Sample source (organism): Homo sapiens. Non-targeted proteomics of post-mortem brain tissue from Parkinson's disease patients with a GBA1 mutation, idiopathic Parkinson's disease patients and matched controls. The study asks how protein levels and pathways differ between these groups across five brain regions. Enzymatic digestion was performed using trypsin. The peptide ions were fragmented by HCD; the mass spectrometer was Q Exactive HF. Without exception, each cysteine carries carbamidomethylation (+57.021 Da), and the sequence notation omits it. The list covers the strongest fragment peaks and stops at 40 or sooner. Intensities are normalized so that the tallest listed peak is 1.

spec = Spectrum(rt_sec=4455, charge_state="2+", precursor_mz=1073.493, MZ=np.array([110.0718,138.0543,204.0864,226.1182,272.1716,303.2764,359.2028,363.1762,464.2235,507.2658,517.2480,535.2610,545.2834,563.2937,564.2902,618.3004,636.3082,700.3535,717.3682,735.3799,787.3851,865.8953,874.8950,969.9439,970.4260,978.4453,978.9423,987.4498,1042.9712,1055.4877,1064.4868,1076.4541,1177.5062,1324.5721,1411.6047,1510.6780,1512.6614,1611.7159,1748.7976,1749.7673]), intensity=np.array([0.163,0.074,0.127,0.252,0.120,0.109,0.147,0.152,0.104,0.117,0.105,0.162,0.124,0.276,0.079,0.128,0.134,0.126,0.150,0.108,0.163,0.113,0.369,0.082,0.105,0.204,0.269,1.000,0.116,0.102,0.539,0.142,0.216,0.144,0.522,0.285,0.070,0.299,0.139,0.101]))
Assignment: ATPQHTVSFTCESHGFSPR (firm, 99%)
Modifications: only the fixed ones | Molecular formula: C92H136N28O30S | Calculated mass: 2144.9698 Da | Bonds covered: 13 of 18 | Measured neutral mass: 2144.971 Da | Order taken from the database: A1-T2, P3-Q4, C11-E12, G15-F16, P18-R19
Fragment ions:
110.0718  imm. H
226.1182  int(PQ)
272.1716  y2
359.2028  y3
363.1762  int(PQH)
464.2235  int(TPQH)
507.2658  a5
517.2480  b5-H2O
535.2610  b5
545.2834  y5-H2O
563.2937  y5
618.3004  b6-H2O
636.3082  b6
700.3535  y6
717.3682  b7-H2O
735.3799  b7
787.3851  y7
865.8953  y15-H2O++
874.8950  y15++
978.4453  y17-H2O++
978.9423  y17-NH3++
987.4498  y17++
1064.4868  parent-H2O++
1076.4541  y9
1177.5062  y10
1324.5721  y11
1411.6047  y12
1510.6780  y13
1611.7159  y14